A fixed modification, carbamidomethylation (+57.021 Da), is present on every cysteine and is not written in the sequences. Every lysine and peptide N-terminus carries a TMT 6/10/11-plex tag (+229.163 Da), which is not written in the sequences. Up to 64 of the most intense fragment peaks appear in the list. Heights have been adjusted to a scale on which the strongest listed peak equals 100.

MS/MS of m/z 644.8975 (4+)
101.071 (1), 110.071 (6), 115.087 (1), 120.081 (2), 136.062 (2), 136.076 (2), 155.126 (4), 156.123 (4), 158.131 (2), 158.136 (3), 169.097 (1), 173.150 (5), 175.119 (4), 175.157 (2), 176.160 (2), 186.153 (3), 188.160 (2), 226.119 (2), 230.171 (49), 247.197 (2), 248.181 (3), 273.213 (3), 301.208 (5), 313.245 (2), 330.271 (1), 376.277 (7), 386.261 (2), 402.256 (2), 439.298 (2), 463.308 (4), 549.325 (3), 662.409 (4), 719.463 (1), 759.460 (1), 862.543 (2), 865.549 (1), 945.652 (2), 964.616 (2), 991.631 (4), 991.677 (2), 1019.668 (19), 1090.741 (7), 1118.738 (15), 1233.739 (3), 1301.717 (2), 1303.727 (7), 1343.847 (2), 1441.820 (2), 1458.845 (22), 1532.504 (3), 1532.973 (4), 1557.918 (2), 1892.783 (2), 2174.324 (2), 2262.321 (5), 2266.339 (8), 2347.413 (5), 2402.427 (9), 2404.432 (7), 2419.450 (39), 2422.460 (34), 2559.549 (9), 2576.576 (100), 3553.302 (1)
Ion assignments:
376.277: y1 +K
463.308: y2 +S
439.298: y4++ +GK
991.631: y5 +N
1233.739: y7 +NQ
1458.845: y9 +PQ
1557.918: y10 +V
759.460: y14+++
301.208: b1 +A
402.256: b2 +T
549.325: b3 +F
662.409: b4 +I
1019.668: b5 +K
1118.738: b6 +V
1343.847: b8 +PQ
1441.820: y9-NH3
273.213: a1
991.677: a5
1090.741: a6
2576.576: precursor
719.463: TFIK internal
101.071: imm. Q
120.081: imm. F
230.171: tag ion
Candidate sequences:
1. ATFIKVPQNQNGKSK 0.99
Molecular formula: C105[13C]16H202N26[15N]4O30
Calculated mass: 2575.5621 Da
Precursor mass error: -0.5 ppm
Backbone bonds with an ion: 11 of 14
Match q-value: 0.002
Residues the ladder does not order: P7-Q8, N9-Q10, G12-K13

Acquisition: Species: Homo sapiens. Sample conditions: strain: iPSC line with NKX2-1 GFP and SFTPC tdTomato reporters; material: iPSC-derived alveolar epithelial type 2 cells; genotype: doxycycline-inducible KRAS G12D in AAVS1; extract: phosphopeptide enrichment; tmt mix: doxycycline vs vehicle. The peptides come from proteins digested with trypsin. Spectra from Q Exactive HF-X. Processing: isotope clusters collapsed and converted to charge 1; other peaks left as measured.